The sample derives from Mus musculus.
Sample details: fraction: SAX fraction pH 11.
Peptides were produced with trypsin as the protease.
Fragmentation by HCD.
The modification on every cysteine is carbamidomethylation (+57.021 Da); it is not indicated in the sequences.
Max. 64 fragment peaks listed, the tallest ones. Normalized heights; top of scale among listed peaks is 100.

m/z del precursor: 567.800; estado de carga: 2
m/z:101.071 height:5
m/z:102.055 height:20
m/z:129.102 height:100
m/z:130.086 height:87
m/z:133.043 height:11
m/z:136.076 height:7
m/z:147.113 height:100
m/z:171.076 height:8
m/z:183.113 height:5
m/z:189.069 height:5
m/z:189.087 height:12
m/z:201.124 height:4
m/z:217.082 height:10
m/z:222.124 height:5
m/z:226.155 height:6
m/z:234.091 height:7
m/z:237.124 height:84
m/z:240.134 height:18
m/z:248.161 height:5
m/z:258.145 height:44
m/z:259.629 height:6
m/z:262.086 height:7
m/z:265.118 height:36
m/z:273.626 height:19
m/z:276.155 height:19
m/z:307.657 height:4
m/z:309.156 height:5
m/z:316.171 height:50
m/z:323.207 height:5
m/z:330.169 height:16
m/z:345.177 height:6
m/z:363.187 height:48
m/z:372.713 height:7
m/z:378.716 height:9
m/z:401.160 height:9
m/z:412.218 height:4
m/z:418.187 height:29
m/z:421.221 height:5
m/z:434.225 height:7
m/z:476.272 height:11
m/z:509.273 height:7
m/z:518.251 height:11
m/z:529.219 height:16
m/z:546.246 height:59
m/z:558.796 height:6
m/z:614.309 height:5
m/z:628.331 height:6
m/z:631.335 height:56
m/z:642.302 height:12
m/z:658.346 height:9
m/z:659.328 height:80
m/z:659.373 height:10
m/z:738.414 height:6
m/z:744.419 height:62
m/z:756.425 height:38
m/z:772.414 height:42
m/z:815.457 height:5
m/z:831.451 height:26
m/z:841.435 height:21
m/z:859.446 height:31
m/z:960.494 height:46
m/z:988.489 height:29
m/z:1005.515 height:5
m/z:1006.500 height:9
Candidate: CTRQIISEK (confidence 0.99)
PTMs: only the fixed ones; Monoisotopic mass: 1133.5863 Da; Neutral mass: 1133.585 Da; Stretches of unproven order: C1-T2
Peaks accounted for:
ion	m/z
y(1)	147.11
y(2)	276.16
y(3)	363.19
y(4)	476.27
b(2)	262.09
b(3)	418.19
b(4)	546.25
b(4)²⁺	273.63
b(5)	659.33
b(5)²⁺	330.17
b(6)	772.41
b(7)	859.45
b(8)	988.49
y(1)-H2O	129.10
y(1)-NH3	130.09
y(2)-H2O	258.15
y(3)-H2O	345.18
b(3)-NH3	401.16
b(4)-NH3	529.22
b(5)-NH3	642.30
b(7)-H2O	841.44
b(7)-H2O²⁺	421.22
a(1)	133.04
a(2)	234.09
a(4)	518.25
a(5)	631.34
a(6)	744.42
a(7)	831.45
a(8)	960.49
prec-H2O²⁺	558.80
int IS-H2O	183.11
int SE-CO	189.09
int IS	201.12
int SE	217.08
imm(Q)	101.07
imm(E)	102.06